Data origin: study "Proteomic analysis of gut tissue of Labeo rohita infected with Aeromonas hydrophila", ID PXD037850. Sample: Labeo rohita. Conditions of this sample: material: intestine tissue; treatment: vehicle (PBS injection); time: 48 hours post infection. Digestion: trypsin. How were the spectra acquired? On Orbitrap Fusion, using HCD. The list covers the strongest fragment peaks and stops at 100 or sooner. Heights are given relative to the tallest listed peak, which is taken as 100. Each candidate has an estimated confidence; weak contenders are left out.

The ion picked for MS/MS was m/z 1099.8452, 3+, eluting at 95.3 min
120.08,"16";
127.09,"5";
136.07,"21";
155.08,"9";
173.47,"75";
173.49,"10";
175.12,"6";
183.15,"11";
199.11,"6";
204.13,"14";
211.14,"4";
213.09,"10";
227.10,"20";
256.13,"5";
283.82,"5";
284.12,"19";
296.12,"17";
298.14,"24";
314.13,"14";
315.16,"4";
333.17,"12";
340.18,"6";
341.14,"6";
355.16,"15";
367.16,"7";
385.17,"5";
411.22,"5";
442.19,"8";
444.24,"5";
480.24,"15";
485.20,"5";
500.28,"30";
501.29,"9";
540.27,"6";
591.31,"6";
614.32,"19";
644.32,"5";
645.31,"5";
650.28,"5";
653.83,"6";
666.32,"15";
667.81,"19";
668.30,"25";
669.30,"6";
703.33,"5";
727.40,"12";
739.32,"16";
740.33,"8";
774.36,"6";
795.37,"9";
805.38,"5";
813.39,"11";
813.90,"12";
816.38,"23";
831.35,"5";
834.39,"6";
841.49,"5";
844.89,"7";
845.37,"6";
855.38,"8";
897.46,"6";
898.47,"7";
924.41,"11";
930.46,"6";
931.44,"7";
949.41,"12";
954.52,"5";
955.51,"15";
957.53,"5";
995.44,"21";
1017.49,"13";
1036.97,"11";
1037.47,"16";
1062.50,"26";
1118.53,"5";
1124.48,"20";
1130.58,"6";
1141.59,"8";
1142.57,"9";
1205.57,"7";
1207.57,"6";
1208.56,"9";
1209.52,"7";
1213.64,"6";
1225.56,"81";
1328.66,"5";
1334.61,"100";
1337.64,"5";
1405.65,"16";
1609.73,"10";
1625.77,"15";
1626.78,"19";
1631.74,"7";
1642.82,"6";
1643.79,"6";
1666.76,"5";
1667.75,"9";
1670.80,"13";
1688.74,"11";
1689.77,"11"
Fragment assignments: 204.13 -> y2 +GK | 333.17 -> y3 +E | 480.24 -> y4 +F | 666.32 -> y5 +W | 795.37 -> y6 +E | 924.41 -> y7 +E | 995.44 -> y8 +A | 1124.48 -> y9 +E | 1334.61 -> y11 +PL | 667.81 -> y11++ | 1405.65 -> y12 +A | 703.33 -> y12++ | 1631.74 -> y14 +PE | 816.38 -> y14++ | 1688.74 -> y15 +G | 844.89 -> y15++ | 1036.97 -> y19++ | 444.24 -> b4 | 591.31 -> b5 +F | 834.39 -> b7 +QD | 949.41 -> b8 +D | 1062.50 -> b9 +L | 1225.56 -> b10 +Y | 1609.73 -> b14 | 1666.76 -> b15 +G | 315.16 -> y3-H2O | 199.11 -> b2-NH3 | 314.13 -> b3-NH3 | 1207.57 -> b10-H2O | 127.09 -> int GP-CO | 155.08 -> int GP | 183.15 -> int PL-CO | 211.14 -> int PL | 213.09 -> int PD | 227.10 -> int PE | 284.12 -> int GPE | 298.14 -> int PEA | 340.18 -> int PLE | 355.16 -> int AGPE | 442.19 -> int PDTAG | 120.08 -> imm F | 136.07 -> imm Y | 1037.47 -> y19++ M+1 | 1667.75 -> b15 M+1
Candidate: KSDLFQDDLYPDTAGPEAPLEAEEWFEGK
Match probability: 99%
Also possible: -
Modifications: none
Elemental formula: C149H213N33O52
Precursor error: +3.0 ppm
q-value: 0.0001
Protein match: Coronin (ROHU_036217, A0A498NGB7)
Residues: 1315-1343
Organism: Labeo rohita
Precursor neutral mass: 3296.514 Da
Residues the ladder does not order: K1-L4, Q6-D7, P11-A14, P16-E17, P19-L20, G28-K29